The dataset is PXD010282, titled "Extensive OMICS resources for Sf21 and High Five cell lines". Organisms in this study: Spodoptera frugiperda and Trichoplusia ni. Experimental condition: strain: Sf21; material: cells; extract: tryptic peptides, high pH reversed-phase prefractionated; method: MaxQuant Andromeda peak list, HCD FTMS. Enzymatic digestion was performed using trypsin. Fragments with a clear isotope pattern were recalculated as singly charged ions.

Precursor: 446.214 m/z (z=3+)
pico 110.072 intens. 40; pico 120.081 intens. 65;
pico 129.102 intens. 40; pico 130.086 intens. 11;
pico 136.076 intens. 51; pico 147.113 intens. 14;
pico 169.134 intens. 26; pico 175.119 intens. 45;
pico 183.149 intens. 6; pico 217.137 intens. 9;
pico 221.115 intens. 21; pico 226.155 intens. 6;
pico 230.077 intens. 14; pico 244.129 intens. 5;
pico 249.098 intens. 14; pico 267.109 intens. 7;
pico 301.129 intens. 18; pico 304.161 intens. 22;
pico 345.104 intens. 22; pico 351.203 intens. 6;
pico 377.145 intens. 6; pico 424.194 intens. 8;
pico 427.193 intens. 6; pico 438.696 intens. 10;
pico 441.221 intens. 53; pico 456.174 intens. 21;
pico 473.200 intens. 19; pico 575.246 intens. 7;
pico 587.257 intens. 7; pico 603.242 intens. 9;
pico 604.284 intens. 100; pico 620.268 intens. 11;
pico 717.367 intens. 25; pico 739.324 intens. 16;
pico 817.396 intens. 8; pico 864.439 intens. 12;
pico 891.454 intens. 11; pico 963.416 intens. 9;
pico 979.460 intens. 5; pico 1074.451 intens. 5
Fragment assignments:
* 175.119 = y1 +R
* 304.161 = y2 +E
* 441.221 = y3 +H
* 221.115 = y3++
* 604.284 = y4 +Y
* 717.367 = y5 +I
* 864.439 = y6 +F
* 979.460 = y7 +D
* 244.129 = b2 +KD
* 473.200 = b4 +ND
* 620.268 = b5 +F
* 424.194 = y3-NH3
* 587.257 = y4-NH3
* 456.174 = b4-NH3
* 603.242 = b5-NH3
* 230.077 = internal DN
* 249.098 = internal HE-H2O
* 267.109 = internal HE
* 301.129 = internal YH
* 345.104 = internal DND
* 377.145 = internal NDF
* 110.072 = imm H
* 120.081 = imm F
* 136.076 = imm Y
Ranking:
- KDNDFIYHER (confidence 0.99)
PTMs: none
Calculated mass: 1335.6208 Da
Explained intensity: 76%
Backbone bonds with an ion: 8 of 9
Precursor neutral mass: 1335.620 Da